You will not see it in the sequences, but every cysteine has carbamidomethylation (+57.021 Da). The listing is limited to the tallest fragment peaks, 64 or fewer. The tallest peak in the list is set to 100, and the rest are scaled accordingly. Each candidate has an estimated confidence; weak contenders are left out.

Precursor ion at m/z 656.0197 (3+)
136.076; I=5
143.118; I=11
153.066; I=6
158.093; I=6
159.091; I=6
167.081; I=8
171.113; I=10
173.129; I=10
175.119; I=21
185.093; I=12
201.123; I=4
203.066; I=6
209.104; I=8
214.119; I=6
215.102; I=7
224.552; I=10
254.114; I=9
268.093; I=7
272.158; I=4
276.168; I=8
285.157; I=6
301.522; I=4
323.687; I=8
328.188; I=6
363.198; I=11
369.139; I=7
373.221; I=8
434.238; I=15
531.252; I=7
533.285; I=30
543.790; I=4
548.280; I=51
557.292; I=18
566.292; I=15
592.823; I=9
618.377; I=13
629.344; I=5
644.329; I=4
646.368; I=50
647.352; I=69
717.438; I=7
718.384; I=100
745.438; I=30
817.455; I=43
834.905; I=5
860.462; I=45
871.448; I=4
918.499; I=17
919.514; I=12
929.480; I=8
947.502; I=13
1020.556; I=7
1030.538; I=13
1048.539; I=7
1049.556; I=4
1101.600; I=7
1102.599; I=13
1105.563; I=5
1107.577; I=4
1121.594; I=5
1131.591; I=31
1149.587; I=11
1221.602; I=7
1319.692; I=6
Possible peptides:
1. RFTQLVDSTTVAVNASTR (99%)
Mods: none | Elemental formula: C83H140N26O29 | Calculated mass: 1965.0280 Da | Matched intensity: 80% | Bonds covered: 14 of 17 | Organism: Streptomyces peucetius | Observed mass: 1965.037 Da | Residues whose order the peaks leave open: R1-Q4
Peak assignments: 143.118 [VA-28 internal] | 158.093 [y1-17] | 171.113 [VA internal] | 173.129 [TV-28 internal] | 175.119 [y1] | 201.123 [TV internal] | 203.066 [DS internal] | 214.119 [VN internal] | 215.102 [VD internal] | 272.158 [TVA internal] | 276.168 [y2] | 285.157 [AVN internal] | 323.687 [b5(2+)] | 328.188 [LVD internal] | 363.198 [y3] | 373.221 [b6(2+)] | 434.238 [y4] | 531.252 [y5-17] | 533.285 [b4] | 548.280 [y5] | 566.292 [b10-18(2+)] | 618.377 [a5] | 629.344 [b5-17] | 646.368 [b5] | 647.352 [y6] | 717.438 [a6] | 718.384 [y7] | 745.438 [b6] | 817.455 [y8] | 860.462 [b7] | 918.499 [y9] | 929.480 [b8-18] | 947.502 [b8] | 1030.538 [b9-18] | 1048.539 [b9] | 1121.594 [a10] | 1131.591 [b10-18] | 1149.587 [b10] | 1221.602 [y12] | 1319.692 [b12]

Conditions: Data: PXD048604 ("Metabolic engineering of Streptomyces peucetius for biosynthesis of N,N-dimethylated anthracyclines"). The sample material stems from Streptomyces peucetius subsp. caesius. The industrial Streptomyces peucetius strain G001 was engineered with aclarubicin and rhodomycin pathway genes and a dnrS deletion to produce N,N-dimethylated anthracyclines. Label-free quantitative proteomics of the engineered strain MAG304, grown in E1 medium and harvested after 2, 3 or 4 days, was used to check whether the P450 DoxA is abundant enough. Biomass lysed in SDS buffer, chloroform-methanol precipitation, RapiGest, DTT/iodoacetamide, trypsin digestion, StageTip C18 desalting; nanoLC (HSS T3 C18) on Q Exactive HF, positive DDA, MaxQuant LFQ. Peptides were generated by digestion with trypsin. MS/MS on Q Exactive HF, fragmentation by HCD.